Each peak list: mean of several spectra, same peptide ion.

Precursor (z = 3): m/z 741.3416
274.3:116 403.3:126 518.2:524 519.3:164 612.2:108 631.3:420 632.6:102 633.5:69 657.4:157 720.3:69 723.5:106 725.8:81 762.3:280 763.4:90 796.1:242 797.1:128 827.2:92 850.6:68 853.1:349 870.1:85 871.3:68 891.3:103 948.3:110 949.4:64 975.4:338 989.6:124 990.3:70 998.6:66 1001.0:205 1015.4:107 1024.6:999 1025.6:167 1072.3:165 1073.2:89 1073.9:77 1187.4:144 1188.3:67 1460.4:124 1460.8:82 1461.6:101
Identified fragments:
1024.6: b18++
518.2: y4+ or y9++
631.3: y5+
853.1: b15++
975.4: b17++
762.3: y6+
796.1: b14++
1072.3: b9+
657.4: b12-H2O++
1187.4: b10+
403.3: y3+
1460.4: b13+
274.3: y2+
948.3: y8+
612.2: b5+
1015.4: b18-H2O++
891.3: y7+
763.4: y6+ iso1
1073.2: b9+ iso1
870.1: y15++ or b7+
1188.3: b10+ iso1
998.6: y17++
949.4: y8+ iso1
Leading candidate: LIAWQEEMADSGEMLDEVR
Reliability: 0.99
Close rivals: none in contention
Modified residues: none
Theoretical neutral mass: 2221.0031 Da

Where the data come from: Sample source (organism): Escherichia coli. How were the ions fragmented? By CID. MS2 resolution: low (0.5 m/z tolerance).